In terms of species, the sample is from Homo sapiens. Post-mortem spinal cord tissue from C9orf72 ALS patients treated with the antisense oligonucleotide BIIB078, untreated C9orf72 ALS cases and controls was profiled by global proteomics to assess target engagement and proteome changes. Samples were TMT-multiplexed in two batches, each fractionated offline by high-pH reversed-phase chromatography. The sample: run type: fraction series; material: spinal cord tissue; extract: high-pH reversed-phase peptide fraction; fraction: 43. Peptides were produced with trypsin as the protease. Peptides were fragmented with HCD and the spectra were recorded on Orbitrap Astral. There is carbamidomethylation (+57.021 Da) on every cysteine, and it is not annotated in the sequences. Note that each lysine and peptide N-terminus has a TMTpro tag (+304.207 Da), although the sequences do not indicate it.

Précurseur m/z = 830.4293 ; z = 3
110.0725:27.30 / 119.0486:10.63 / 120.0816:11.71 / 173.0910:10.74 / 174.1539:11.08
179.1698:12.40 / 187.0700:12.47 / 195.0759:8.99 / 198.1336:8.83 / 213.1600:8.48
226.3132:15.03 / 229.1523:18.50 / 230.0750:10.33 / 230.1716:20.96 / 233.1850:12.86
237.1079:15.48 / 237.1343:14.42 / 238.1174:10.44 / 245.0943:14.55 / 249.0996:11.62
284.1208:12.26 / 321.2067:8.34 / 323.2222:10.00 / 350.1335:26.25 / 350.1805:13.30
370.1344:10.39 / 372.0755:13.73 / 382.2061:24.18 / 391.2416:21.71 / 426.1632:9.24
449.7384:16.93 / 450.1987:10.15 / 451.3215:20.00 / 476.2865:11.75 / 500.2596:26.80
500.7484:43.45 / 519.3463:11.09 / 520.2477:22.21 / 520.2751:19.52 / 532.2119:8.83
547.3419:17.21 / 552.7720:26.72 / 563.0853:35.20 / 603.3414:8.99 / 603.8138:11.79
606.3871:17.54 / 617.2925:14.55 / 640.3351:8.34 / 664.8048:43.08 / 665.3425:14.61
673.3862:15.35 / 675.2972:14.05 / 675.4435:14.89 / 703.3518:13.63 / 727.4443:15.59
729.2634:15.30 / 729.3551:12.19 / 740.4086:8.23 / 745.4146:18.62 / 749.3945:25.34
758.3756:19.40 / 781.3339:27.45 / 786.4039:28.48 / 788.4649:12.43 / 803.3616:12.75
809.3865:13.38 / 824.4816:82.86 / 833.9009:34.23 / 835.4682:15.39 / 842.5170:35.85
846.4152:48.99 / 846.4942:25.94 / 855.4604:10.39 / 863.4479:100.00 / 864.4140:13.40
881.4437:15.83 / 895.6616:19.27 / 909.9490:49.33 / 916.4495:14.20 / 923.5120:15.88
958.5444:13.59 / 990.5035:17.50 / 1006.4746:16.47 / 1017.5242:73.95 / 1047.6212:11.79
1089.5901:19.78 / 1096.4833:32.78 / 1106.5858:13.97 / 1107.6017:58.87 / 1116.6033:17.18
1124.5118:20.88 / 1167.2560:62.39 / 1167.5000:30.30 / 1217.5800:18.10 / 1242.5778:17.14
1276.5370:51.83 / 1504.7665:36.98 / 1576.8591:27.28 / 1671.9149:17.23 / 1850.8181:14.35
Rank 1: ELSDNPGVHEPGEPEFK
Reliability: toss-up, 50%
Runners-up: EISDNPGVHEPGEPEFK (toss-up, 50%)
Leucine and isoleucine cannot be told apart here.
Observed mass: 2488.266 Da
Peak annotations (best match): 110.0725 (imm H), 120.0816 (imm F), 451.3215 (y1), 519.3463 (a2), 547.3419 (b2), 606.3871 (a3), 727.4443 (y3), 749.3945 (b4), 824.4816 (y4), 846.4152 (b5-NH3), 863.4479 (b5), 1017.5242 (b7), 1089.5901 (y7-H2O), 1107.6017 (y7), 1116.6033 (b8)